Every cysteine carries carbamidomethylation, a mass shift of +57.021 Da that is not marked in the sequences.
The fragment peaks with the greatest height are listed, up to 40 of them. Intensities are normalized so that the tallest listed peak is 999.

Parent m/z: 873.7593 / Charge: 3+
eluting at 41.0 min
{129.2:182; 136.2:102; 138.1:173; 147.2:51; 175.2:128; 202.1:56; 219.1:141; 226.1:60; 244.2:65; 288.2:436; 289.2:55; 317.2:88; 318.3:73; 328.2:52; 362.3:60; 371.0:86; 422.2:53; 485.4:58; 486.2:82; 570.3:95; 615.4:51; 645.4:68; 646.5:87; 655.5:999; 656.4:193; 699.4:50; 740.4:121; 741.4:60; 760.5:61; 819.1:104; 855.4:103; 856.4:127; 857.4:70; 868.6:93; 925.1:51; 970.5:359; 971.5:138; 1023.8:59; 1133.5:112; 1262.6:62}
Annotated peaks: 655.5: y11 2+, 970.5: y8, 219.1: b2, 971.5: y8 isotope, 175.2: y1, 856.4: a7, 740.4: y6, 819.1: y14 2+, 855.4: y7, 136.2: Y immonium, 868.6: y15 2+, 646.5: y11-H2O 2+, 371.0: y6 2+, 486.2: y8 2+, 760.5: y13-H2O 2+, 741.4: y6 isotope, 925.1: y16 2+
Candidate sequences: {"AM[+15.9949]YQNM[+15.9949]LVVIDPNQDDQPALRR": "probable"}
PTMs: oxidation on M2 and oxidation on M6
Calculated monoisotopic mass: 2618.2581 Da
Intensity explained: 56%
Bond coverage: 9 of 21
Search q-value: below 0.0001
From protein: Universal stress protein E (uspE, P0AAC2)
Precursor neutral mass: 2618.256 Da
Residues the ladder does not order: A1-M2, Y3-M6, V9-D11, P12-Q14, Q17-R21

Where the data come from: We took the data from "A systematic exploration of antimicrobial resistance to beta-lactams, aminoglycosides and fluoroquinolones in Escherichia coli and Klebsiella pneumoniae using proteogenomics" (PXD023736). The sample analysed here came from Escherichia coli. Conditions of this sample: material: cell pellet; medium: Mueller-Hinton II broth; time: overnight culture. The protease used was trypsin. Fragment spectra were generated by HCD and measured on Orbitrap Fusion Lumos. Fragment tolerance: 0.5 m/z.